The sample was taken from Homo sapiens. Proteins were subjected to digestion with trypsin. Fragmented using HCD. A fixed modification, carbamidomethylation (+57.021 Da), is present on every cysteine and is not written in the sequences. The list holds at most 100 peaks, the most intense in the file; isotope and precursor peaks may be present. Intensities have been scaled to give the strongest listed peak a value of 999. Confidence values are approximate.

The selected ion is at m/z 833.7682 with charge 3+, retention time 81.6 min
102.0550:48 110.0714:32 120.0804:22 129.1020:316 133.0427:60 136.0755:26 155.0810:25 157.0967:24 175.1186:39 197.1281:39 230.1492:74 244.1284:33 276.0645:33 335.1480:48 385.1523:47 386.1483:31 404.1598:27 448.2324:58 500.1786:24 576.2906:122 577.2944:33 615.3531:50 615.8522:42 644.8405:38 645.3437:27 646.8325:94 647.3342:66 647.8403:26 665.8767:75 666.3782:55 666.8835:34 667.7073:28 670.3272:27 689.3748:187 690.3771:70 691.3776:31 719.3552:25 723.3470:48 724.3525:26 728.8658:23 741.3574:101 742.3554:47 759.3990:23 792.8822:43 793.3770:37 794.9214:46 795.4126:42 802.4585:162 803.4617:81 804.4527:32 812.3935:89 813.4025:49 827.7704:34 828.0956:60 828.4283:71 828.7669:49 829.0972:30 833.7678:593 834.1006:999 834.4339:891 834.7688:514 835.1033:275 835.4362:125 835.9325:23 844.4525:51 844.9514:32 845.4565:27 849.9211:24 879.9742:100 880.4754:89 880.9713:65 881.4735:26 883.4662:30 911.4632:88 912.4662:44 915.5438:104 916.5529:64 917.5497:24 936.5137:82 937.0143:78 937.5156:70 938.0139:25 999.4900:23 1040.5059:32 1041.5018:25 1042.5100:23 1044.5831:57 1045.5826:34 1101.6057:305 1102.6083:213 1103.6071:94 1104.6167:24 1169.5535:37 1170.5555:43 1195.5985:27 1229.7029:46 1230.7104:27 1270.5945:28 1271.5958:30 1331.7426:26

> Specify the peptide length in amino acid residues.
It contains 21 residues.

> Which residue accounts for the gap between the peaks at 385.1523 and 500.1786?
The residue matching the gap of 115.0263 is aspartate (D), residue mass 115.0269.

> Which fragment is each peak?
175.12 y1, 335.15 y2, 448.23 y3, 576.29 y4, 689.37 y5, 802.46 y6, 915.54 y7, 1044.58 y8, 1101.61 y9, 1229.70 y10, 615.35 y10++, 665.88 y11++, 794.92 y13++, 844.45 y14++, 879.97 y15++, 936.51 y16++, 385.15 b3, 500.18 b4, 741.36 b6, 812.39 b7, 911.46 b8, 1040.51 b9, 1169.55 b10, 1270.59 b11, 792.88 b14++, 723.35 b6-H2O, 719.36 b13-H2O++, 197.13 a2, 883.47 a8, 827.77 prec-H2O+++, 828.10 prec-NH3+++, 833.77 prec+++, 230.15 internal-TK, 244.13 internal-DK, 276.06 internal-CD, 404.16 internal-CDK, 102.06 imm. E, 133.04 imm. C(cam), 577.29 y4 M+1, 615.85 y10++ M+1, 666.38 y11++ M+1, 666.88 y11++ M+2, 690.38 y5 M+1, 691.38 y5 M+2, 724.35 b6-H2O M+1, 742.36 b6 M+1, 793.38 b14++ M+1, 803.46 y6 M+1, 813.40 b7 M+1, 828.43 prec-NH3+++ M+1, 828.77 prec-NH3+++ M+2, 829.10 prec-NH3+++ M+3, 834.10 prec+++ M+1, 834.43 prec+++ M+2, 834.77 prec+++ M+3, 844.95 y14++ M+1, 845.46 y14++ M+2, 880.48 y15++ M+1, 880.97 y15++ M+2, 881.47 y15++ M+3, 912.47 b8 M+1, 916.55 y7 M+1, 917.55 y7 M+2, 937.01 y16++ M+1, 937.52 y16++ M+2, 938.01 y16++ M+3, 1041.50 b9 M+1, 1042.51 b9 M+2, 1045.58 y8 M+1, 1102.61 y9 M+1, 1103.61 y9 M+2, 1104.62 y9 M+3, 1170.56 b10 M+1, 1230.71 y10 M+1, 1271.60 b11 M+1

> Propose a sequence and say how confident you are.
(pyro)-QICDKLAVEETKGELLLQLCR
Conf.: 0.99
Competing matches: none

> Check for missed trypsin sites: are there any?
After K5 and K12; 2 in total.

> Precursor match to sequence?
A theoretical m/z of 833.7697 puts the error at -1.8 ppm.